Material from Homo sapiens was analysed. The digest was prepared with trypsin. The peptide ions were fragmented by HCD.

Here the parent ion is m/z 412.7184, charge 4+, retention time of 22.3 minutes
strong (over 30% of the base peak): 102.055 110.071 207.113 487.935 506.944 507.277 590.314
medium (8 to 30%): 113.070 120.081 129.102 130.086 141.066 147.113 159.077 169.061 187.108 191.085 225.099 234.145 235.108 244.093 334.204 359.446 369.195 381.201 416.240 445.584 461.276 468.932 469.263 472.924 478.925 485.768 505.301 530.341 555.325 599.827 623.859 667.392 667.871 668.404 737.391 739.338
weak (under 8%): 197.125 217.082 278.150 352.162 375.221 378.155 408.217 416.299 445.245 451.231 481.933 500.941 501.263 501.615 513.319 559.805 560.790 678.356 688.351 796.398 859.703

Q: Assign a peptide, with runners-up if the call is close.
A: [Acetyl]-SGGASHSELIHNLRK (firm)

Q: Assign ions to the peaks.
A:
m/z 147.113: y1
m/z 416.299: y3
m/z 530.341: y4
m/z 667.392: y5
m/z 334.204: y5^2
m/z 555.325: y9^2
m/z 623.859: y10^2
m/z 416.240: y10^3
m/z 445.245: y11^3
m/z 468.932: y12^3
m/z 487.935: y13^3
m/z 506.944: y14^3
m/z 244.093: b3
m/z 378.155: b8^2
m/z 501.263: b14^3
m/z 129.102: y1-H2O
m/z 130.086: y1-NH3
m/z 513.319: y4-NH3
m/z 169.061: b2-H2O
m/z 102.055: a1
m/z 159.077: a2
m/z 408.217: parent-H2O^4
m/z 217.082: internal SE
m/z 225.099: internal SH
m/z 110.071: immonium H
m/z 469.263: y12^3 M+1
m/z 507.277: y14^3 M+1